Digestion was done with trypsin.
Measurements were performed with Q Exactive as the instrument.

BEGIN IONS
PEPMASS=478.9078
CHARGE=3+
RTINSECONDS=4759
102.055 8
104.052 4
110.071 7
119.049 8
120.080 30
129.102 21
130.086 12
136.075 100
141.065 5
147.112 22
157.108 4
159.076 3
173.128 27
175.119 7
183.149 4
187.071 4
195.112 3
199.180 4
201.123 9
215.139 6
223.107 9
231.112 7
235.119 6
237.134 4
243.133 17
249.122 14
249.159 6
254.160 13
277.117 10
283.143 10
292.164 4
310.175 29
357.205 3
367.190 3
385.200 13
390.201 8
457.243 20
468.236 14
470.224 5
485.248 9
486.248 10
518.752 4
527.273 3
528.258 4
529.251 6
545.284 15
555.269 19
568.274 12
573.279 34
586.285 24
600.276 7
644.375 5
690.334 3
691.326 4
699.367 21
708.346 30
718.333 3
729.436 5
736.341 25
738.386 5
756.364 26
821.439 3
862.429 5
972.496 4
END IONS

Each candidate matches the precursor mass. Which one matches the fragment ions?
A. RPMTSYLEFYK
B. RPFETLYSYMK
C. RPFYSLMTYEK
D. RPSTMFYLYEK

RPMTSYLEFYK (A). Series b and y, matched ions: 11 for A, 4 for B, 2 for C and 4 for D.

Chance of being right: 0.99
Annotated peaks: Imm-Y (136.08) | b5 (573.28) | a6 (708.35) | Imm-F (120.08) | y2 (310.18) | b6 (736.34) | y4 (586.29) | y1 (147.11) | y1-H2O (129.10) | y5 (699.37) | y3 (457.24) | b5-H2O (555.27) | internal LE (243.13) | a5 (545.28) | b4-H2O (468.24) | internal EF-CO (249.12) | b3 (385.20) | b2 (254.16) | y1-NH3 (130.09) | y4-H2O (568.27) | internal EF (277.12) | b4 (486.25) | internal LEF (390.20) | Imm-E (102.06) | internal LE-CO (215.14) | y6 (862.43) | b2-NH3 (237.13) | y2-H2O (292.16) | Imm-M (104.05) | a3 (357.21) | b6-H2O (718.33) | b3-H2O (367.19)